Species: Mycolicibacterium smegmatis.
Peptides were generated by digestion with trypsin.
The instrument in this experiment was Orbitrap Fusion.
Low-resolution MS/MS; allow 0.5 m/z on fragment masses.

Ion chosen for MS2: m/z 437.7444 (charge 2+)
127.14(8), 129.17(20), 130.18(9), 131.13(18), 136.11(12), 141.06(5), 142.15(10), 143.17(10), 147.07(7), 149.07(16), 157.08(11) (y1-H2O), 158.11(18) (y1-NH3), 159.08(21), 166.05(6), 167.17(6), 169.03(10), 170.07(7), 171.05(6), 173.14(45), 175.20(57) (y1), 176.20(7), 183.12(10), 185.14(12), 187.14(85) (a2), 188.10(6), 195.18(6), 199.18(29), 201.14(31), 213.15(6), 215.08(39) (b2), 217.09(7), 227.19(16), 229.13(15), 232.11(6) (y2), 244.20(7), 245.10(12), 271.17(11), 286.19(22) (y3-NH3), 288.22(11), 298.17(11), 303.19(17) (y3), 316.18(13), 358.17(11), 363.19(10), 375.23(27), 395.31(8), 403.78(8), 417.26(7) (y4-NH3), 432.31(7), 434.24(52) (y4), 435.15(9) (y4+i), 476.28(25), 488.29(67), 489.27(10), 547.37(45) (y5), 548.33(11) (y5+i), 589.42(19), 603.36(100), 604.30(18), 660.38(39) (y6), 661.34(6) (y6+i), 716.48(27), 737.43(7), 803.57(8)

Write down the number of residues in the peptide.
It contains 8 residues.

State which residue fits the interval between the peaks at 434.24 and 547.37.
A gap of 113.13 fits leucine or isoleucine (L/I), residue mass 113.08.

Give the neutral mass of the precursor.
873.474 Da, calculated as (m/z − 1.00728) × 2.

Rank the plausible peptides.
- DVIIMAGR	99%

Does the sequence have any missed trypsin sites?
There are none.

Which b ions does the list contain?
b2.

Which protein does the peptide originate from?
Putative ligase MSMEG_5435/MSMEI_5285 (MSMEG_5435, A0R3D6), residues 438 to 445.